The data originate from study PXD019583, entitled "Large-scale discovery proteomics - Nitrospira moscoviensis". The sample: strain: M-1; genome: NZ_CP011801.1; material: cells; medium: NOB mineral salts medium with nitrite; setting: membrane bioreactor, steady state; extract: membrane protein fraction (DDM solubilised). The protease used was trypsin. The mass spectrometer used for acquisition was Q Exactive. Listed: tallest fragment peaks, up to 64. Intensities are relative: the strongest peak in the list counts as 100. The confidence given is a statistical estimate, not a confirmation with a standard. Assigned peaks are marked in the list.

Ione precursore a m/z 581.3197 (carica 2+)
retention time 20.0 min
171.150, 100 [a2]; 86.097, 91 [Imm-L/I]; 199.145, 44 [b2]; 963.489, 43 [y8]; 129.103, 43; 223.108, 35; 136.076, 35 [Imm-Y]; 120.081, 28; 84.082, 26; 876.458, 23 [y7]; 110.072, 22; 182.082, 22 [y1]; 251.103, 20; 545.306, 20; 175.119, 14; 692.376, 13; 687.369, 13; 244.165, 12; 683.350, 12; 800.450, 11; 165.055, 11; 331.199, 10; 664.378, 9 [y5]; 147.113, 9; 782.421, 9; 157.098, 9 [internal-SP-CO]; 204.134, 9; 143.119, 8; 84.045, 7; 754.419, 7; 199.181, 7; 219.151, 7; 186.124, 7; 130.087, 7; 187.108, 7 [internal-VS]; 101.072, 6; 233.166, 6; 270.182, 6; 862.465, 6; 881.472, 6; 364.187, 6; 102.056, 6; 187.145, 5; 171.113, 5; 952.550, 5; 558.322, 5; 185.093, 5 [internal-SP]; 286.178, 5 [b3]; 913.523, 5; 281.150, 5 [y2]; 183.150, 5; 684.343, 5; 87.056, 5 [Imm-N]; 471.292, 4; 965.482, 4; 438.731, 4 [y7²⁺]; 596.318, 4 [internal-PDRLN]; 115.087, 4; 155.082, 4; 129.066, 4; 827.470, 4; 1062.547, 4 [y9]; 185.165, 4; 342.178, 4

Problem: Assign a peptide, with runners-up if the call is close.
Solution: VVSPDRLNVY
ID confidence: very strong